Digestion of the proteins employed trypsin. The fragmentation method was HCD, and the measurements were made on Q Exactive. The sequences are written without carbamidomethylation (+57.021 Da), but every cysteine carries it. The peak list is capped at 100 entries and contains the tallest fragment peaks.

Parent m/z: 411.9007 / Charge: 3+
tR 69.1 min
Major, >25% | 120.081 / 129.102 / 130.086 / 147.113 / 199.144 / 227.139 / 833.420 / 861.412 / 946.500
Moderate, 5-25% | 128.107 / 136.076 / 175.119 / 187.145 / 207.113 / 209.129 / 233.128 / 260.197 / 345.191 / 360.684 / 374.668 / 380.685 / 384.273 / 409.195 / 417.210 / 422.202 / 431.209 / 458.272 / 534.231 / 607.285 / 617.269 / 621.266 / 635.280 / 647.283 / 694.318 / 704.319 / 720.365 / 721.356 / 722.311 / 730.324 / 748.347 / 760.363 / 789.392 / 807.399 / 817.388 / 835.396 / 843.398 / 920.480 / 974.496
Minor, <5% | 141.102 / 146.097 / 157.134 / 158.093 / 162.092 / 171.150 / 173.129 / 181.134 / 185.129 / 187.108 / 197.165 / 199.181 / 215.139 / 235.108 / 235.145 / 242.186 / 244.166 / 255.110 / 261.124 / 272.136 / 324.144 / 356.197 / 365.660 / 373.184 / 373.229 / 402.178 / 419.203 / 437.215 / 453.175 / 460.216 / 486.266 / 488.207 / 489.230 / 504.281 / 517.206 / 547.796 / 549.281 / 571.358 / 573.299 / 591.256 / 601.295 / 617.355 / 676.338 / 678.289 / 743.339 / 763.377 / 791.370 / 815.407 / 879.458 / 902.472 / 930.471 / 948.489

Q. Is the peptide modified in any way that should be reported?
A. Nope.

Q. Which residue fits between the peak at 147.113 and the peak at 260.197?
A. Here the gap is 113.084, a match for leucine or isoleucine (L/I) with its residue mass of 113.084.

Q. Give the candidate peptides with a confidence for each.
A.
#1 AALGRMCTIIK, probability 0.90

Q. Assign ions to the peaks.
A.
129.102: y1-18
130.086: y1-17
147.113: y1
187.145: y3^2
242.186: y2-18
260.197: y2
380.685: b7^2
422.202: b8-18^2
431.209: b8^2
743.339: b7-17
760.363: b7
833.420: a8
843.398: b8-18
861.412: b8
946.500: a9
974.496: b9

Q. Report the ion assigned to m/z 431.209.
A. Peak m/z 431.209 -> b8^2: the first 8 residues (AALGRMCT), charge 2+.

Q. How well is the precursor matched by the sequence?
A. Using the theoretical m/z of 411.8984, one obtains an error of +5.6 ppm.

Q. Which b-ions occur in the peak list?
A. b7, b8 and b9.

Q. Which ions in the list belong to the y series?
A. y1, y2 and y3.